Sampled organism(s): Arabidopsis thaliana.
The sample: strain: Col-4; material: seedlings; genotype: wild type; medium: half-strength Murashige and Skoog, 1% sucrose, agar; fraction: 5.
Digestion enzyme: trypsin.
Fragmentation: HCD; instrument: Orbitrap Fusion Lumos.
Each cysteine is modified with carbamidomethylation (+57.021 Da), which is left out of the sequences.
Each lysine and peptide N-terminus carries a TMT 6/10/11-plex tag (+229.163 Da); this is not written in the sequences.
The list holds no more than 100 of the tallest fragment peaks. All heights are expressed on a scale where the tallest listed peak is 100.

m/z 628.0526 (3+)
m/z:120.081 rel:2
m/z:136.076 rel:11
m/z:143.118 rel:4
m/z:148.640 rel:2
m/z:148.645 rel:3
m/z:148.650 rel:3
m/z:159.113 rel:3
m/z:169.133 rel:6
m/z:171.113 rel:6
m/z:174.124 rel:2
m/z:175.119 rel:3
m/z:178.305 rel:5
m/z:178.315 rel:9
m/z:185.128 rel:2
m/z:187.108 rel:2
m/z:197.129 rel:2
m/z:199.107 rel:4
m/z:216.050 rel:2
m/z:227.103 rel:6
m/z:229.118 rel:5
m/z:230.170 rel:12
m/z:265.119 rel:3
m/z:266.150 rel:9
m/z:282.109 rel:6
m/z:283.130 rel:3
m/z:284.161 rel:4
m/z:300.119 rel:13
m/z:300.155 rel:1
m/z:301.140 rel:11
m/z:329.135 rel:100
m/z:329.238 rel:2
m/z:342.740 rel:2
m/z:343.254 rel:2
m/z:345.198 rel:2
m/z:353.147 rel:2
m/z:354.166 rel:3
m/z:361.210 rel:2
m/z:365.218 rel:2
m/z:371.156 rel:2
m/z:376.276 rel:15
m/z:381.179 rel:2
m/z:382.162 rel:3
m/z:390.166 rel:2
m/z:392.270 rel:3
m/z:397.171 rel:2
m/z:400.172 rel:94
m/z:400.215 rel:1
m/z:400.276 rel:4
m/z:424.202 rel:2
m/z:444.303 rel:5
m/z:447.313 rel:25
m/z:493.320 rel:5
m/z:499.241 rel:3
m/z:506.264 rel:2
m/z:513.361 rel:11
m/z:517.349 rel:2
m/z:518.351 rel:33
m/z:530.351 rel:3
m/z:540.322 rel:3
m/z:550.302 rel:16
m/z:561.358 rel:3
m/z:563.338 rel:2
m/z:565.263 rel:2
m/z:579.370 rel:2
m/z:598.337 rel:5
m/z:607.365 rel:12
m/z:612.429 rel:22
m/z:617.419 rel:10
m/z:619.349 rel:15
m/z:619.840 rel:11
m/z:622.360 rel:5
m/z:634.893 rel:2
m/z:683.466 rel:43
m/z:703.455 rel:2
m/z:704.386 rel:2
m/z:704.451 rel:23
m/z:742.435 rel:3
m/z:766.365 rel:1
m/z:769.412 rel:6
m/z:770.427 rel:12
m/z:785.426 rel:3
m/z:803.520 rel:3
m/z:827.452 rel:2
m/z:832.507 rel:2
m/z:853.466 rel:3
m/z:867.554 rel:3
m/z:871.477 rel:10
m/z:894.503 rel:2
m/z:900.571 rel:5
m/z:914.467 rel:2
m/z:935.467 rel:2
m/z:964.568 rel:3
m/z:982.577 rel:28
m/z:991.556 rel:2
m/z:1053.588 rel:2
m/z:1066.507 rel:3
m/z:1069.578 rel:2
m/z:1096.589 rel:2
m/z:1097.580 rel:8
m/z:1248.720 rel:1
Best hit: VALVAPSDPVSVAAK
Match probability: 99%
Chemical formula: C80[13C]8H150N18[15N]2O24 | Monoisotopic mass: 1881.1341 Da | Mass error: +1.0 ppm | Intensity explained: 36% | From protein: CBS domain-containing protein CBSCBSPB3 (CBSCBSPB3, Q9LF97) | Neutral mass: 1881.136 Da | Stretches of unproven order: P6-S7
Matched peaks: {"230.170": "whole tag", "266.150": "int(PVS-H2O)", "282.109": "int(PSD-H2O)", "284.161": "int(PVS)", "300.119": "int(PSD)", "329.238": "b(1)", "371.156": "int(APSD)", "376.276": "y(1)", "397.171": "int(PSDP)", "400.276": "b(2)", "447.313": "y(2)", "513.361": "b(3)", "518.351": "y(3)", "612.429": "b(4)", "617.419": "y(4)", "683.466": "b(5)", "704.451": "y(5)", "803.520": "y(6)", "867.554": "b(7)", "900.571": "y(7)", "964.568": "b(8)-H2O", "982.577": "b(8)"}